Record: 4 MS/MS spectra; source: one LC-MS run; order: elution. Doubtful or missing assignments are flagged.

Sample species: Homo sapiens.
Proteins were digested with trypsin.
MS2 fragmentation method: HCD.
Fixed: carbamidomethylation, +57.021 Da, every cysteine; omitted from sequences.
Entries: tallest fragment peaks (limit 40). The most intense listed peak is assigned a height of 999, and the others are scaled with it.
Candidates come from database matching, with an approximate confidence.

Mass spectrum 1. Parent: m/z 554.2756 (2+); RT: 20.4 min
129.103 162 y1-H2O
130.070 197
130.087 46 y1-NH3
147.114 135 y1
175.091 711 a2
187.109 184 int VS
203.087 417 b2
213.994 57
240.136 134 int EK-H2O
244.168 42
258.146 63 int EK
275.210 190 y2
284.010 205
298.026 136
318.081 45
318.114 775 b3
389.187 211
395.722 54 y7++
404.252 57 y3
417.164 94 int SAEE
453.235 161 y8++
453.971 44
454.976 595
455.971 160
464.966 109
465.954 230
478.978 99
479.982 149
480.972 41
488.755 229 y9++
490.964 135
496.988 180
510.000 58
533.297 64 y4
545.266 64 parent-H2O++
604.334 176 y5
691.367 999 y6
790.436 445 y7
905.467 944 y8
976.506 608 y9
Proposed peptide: MADVSAEEKK (99%)
Modified residues: none
Species: Homo sapiens
Neutral mass: 1106.537 Da

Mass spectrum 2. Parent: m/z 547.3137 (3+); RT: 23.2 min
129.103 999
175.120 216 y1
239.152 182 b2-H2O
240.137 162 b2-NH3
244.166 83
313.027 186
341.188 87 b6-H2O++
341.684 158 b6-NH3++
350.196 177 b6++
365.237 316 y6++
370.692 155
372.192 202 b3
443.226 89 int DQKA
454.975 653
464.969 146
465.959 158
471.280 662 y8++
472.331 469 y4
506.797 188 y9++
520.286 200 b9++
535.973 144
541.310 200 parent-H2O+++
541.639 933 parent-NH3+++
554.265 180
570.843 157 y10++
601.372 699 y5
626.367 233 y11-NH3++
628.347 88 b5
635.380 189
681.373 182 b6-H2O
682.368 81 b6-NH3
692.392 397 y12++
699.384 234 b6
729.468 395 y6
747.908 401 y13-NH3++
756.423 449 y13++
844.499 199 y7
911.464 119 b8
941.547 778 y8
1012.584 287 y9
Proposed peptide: KQDQKAPDKEAILR (99%)
Modified residues: none
Species: Homo sapiens
Neutral mass: 1638.919 Da

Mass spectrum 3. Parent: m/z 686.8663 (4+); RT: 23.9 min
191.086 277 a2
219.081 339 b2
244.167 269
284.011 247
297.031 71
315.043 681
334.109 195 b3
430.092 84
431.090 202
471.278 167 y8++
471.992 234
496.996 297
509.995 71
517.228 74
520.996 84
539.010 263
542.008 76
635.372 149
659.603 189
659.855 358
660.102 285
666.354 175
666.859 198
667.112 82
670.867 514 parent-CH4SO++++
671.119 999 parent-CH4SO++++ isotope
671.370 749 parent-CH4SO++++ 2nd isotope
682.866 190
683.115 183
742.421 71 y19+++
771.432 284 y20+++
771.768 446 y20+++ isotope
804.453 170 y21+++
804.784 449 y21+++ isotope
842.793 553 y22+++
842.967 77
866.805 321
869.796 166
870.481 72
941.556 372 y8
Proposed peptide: M[Oxidation]ADVSAEEKKKQDQKAPDKEAILR (60%)
Neutral mass: 2743.436 Da

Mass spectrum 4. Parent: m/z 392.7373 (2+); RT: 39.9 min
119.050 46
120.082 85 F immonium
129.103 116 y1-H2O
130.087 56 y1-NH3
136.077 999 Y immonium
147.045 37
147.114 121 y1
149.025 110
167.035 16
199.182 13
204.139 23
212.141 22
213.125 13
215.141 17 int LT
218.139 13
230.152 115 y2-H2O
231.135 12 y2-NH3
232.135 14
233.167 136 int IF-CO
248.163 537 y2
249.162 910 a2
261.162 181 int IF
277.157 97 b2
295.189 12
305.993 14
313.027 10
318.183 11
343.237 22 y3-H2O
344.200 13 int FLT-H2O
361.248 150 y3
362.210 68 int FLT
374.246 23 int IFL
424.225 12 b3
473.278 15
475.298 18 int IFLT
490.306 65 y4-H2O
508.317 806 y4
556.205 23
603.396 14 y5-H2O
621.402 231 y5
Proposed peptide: YIFLTK (99%)
Modified residues: none
Species: Homo sapiens
Neutral mass: 783.460 Da